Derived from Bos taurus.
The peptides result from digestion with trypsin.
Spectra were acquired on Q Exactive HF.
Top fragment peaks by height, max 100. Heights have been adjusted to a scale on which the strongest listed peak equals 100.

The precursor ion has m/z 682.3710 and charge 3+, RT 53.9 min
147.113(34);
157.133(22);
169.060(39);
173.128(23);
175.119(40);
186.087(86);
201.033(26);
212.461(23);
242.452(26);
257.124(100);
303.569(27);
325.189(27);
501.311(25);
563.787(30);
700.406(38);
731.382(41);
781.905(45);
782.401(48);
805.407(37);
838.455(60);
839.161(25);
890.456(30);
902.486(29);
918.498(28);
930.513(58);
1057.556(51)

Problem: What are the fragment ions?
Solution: 175.119 -> y1+ | 501.311 -> y4+ | 700.406 -> y6+ | 1057.556 -> y9+ | 731.382 -> y12++ | 781.905 -> y13++ | 838.455 -> y14++ | 930.513 -> y16++ | 186.087 -> b2+ | 257.124 -> b3+ | 169.060 -> b2-NH3+ | 782.401 -> y13++ iso1

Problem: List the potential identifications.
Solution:
- GQALITFEKEEVAQNVIR - 0.99